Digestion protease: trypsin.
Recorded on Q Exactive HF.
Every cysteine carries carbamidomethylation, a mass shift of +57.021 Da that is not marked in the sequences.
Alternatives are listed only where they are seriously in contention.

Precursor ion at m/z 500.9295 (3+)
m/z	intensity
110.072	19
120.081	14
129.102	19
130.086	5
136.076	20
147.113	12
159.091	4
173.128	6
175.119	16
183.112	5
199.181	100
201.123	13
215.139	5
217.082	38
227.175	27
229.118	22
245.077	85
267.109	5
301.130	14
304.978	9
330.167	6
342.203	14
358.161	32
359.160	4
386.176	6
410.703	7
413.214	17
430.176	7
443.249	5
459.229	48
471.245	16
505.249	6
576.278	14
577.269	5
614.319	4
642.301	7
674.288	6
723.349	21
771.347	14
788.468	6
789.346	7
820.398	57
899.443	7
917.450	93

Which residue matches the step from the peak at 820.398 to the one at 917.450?
They sit 97.052 apart, and that matches proline (P) (residue mass 97.053).

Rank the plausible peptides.
LLDEIPPFYHEK [firm]

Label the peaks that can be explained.
- 110.072: H immonium
- 120.081: F immonium
- 129.102: y1-H2O
- 130.086: y1-NH3
- 136.076: Y immonium
- 147.113: y1
- 199.181: a2
- 201.123: internal LD-CO
- 217.082: internal DE-CO
- 227.175: b2
- 229.118: internal LD
- 245.077: internal DE
- 267.109: internal HE
- 301.130: internal YH
- 342.203: b3
- 358.161: internal LDE
- 410.703: y6 2+
- 413.214: y3
- 443.249: a4
- 459.229: y7 2+
- 471.245: b4
- 576.278: y4
- 642.301: internal PPFYH
- 723.349: y5
- 771.347: internal PPFYHE
- 820.398: y6
- 899.443: y7-H2O
- 917.450: y7

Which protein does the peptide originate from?
Fibrinogen C-terminal domain-containing protein (DPMN_051349, A0A9D4CHP6), residues 68 to 79.

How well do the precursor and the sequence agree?
By calculation the m/z is 500.9293, which means an error of +0.4 ppm.

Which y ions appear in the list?
y1, y3, y4, y5, y6 and y7.

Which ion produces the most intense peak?
The peak at m/z 199.181 comes from a2, that is, the first 2 residues (LL), charge 1+, minus CO.